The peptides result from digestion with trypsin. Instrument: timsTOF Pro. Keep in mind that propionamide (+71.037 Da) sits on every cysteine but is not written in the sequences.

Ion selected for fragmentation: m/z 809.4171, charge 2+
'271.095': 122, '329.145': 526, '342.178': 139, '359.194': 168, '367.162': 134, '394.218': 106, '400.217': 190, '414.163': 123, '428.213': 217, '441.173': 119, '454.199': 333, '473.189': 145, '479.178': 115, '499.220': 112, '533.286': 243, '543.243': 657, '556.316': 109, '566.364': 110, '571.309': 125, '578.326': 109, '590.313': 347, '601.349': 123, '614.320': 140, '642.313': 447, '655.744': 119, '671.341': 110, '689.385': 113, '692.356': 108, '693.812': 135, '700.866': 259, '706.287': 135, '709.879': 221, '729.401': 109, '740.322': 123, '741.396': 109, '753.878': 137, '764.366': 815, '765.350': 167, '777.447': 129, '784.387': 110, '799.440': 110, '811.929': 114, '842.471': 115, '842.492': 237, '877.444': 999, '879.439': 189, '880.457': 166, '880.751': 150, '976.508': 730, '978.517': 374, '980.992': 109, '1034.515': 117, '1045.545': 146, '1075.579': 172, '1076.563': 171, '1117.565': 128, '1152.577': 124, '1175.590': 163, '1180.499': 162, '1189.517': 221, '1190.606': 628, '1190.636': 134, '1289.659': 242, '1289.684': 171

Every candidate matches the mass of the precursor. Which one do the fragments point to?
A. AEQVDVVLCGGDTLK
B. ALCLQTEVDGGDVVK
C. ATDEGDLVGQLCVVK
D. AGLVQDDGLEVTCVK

Option A: AEQVDVVLCGGDTLK. Compare the matched b and y ions: 12 for A, 0 for B, 0 for C and 1 for D.

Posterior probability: 99%
Explained peaks: y5 533.286, y6 590.313, y7 764.366, y8 877.444, y9 976.508, y10 1075.579, y11 1190.606, y12 1289.684, b3 329.145, b4 428.213, b5 543.243, b6 642.313, y13-NH3^2+ 700.866, a4 400.217